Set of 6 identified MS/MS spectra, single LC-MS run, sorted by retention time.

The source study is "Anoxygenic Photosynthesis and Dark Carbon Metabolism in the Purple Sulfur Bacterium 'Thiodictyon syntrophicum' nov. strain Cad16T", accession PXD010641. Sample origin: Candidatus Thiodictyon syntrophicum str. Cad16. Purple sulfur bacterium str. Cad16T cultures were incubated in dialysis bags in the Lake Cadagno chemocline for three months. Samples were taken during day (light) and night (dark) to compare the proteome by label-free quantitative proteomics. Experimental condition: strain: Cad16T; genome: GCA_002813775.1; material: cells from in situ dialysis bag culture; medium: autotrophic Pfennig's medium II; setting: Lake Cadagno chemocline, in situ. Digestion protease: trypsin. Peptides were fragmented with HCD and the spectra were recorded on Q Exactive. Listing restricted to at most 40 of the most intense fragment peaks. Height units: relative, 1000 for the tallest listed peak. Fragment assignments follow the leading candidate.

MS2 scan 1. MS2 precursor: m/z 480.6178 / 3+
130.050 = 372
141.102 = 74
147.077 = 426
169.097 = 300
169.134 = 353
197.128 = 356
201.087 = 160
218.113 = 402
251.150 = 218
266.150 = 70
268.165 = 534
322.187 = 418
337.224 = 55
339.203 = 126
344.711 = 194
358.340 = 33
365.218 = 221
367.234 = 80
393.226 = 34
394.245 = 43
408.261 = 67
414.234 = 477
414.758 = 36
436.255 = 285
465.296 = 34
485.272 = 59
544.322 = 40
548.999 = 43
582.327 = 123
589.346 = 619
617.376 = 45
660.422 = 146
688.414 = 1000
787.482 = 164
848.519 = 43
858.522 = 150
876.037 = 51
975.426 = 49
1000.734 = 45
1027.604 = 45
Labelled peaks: 147.08 = y1, 218.11 = y2, 414.23 = y4, 485.27 = y5, 582.33 = y6, 251.15 = b2, 322.19 = b3, 589.35 = b6, 688.41 = b7, 344.71 = b7 2+, 787.48 = b8, 394.25 = b8 2+, 858.52 = b9, 130.05 = y1-NH3, 201.09 = y2-NH3, 660.42 = a7, 141.10 = int. AP-CO, 169.10 = int. AP, 169.13 = int. PV-CO, 197.13 = int. PV, 266.15 = int. PAP, 268.17 = int. APV, 339.20 = int. APVA, 365.22 = int. PAPV, 367.23 = int. PVAV, 436.26 = int. PAPVA
Interpretation: LHAPVAVVAPAPVAQ
Probability correct: 99%
Competing matches: none
Elemental formula: C67H110N18O17; Intensity explained: 92%; Protein's organism: Candidatus Thiodictyon

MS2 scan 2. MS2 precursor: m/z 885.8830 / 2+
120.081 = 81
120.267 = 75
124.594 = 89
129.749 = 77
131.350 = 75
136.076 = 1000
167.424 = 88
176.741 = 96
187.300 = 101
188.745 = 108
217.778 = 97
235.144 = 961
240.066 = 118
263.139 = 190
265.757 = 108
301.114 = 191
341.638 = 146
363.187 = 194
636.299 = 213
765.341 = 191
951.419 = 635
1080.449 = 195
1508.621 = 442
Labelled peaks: 363.19 = y3, 636.30 = y5, 765.34 = y6, 951.42 = y7, 1508.62 = y12, 263.14 = b2, 235.14 = a2, 301.11 = int. DGQ, 136.08 = imm Y
Interpretation: YVDGQQEWESWTDK
Probability correct: 90%
Competing matches: none
Elemental formula: C79H107N19O28; Intensity explained: 73%; Protein's organism: Candidatus Thiodictyon

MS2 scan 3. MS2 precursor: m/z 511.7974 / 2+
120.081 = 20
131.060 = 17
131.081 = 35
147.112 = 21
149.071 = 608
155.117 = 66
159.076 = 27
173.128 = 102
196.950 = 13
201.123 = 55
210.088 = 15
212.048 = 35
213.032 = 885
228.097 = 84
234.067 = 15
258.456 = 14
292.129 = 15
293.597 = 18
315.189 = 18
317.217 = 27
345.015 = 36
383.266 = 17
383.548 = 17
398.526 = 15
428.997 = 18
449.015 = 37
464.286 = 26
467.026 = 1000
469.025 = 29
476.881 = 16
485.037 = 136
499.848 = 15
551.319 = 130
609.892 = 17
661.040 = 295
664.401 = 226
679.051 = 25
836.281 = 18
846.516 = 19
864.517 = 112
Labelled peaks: 147.11 = y1, 317.22 = y3, 464.29 = y4, 551.32 = y5, 664.40 = y6, 864.52 = y8, 159.08 = b2, 846.52 = y8-H2O, 228.10 = b3-H2O, 131.08 = a2, 120.08 = imm F
Interpretation: ASSILSFGIK
Probability correct: 99%
Competing matches: none
Elemental formula: C47H79N11O14; Intensity explained: 17%; Protein's organism: Candidatus Thiodictyon

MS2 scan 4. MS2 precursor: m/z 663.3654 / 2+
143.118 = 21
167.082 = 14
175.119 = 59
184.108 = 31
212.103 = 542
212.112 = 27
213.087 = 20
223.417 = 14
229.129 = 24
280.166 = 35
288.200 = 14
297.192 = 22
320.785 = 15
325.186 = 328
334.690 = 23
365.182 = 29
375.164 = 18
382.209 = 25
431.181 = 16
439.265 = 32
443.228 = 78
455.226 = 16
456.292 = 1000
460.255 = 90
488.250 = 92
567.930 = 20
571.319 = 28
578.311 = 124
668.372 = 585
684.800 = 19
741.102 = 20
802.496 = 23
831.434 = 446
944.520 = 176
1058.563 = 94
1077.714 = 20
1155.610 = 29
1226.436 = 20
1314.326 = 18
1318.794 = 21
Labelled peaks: 175.12 = y1, 288.20 = y2, 456.29 = y4, 571.32 = y5, 668.37 = y6, 334.69 = y6 2+, 831.43 = y7, 944.52 = y8, 1058.56 = y9, 1155.61 = y10, 578.31 = y10 2+, 382.21 = b4, 439.27 = y4-NH3, 365.18 = b4-NH3, 143.12 = a2, 184.11 = int. PN-CO, 212.10 = int. PN, 213.09 = int. PD, 325.19 = int. LPN, 488.25 = int. PNIY
Interpretation: GLPNIYPDPALR
Probability correct: 99%
Competing matches: none
Elemental formula: C61H96N16O17; Intensity explained: 87%; Protein's organism: Candidatus Thiodictyon

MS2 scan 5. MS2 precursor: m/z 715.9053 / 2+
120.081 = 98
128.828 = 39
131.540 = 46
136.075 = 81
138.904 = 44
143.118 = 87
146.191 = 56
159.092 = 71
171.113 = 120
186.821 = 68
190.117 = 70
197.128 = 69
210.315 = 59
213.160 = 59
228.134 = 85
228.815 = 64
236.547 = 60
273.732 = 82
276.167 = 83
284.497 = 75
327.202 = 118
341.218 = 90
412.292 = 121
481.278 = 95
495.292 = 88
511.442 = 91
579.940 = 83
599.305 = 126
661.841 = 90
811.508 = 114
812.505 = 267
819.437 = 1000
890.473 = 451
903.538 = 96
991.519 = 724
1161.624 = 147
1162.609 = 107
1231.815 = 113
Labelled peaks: 276.17 = y2, 819.44 = y7, 890.47 = y8, 991.52 = y9, 1161.62 = y11, 327.20 = b4, 143.12 = int. GL-CO, 171.11 = int. GL, 228.13 = int. GLG, 341.22 = int. GLGL, 120.08 = imm F
Interpretation: VGLGLTAPFGLETR
Probability correct: 90%
Competing matches: none
Elemental formula: C65H107N17O19; Intensity explained: 56%; Protein's organism: Candidatus Thiodictyon

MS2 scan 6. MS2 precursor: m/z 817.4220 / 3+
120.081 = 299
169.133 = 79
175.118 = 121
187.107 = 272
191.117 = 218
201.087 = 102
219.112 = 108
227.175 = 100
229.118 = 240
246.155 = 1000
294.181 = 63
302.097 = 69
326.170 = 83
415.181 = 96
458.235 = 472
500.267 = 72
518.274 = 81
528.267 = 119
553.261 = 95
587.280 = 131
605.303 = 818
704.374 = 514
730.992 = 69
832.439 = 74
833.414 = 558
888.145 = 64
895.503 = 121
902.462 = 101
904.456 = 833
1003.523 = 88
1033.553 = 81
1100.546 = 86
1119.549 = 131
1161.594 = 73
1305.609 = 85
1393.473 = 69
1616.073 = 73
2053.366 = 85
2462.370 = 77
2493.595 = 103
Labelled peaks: 175.12 = y1, 246.16 = y2, 458.24 = y4, 704.37 = y6, 833.41 = y7, 904.46 = y8, 1003.52 = y9, 219.11 = b2, 1033.55 = b10, 1100.55 = y10-H2O, 587.28 = b6-H2O, 902.46 = b9-H2O, 191.12 = a2, 201.09 = int. AE, 227.18 = int. IL, 229.12 = int. LD, 302.10 = int. DAD, 415.18 = int. LDAD, 120.08 = imm F
Interpretation: AFEGTVTTILLDADVAEVFPDAR
Probability correct: 90%
Competing matches: none
Elemental formula: C110H172N26O37; Intensity explained: 66%; Protein's organism: Candidatus Thiodictyon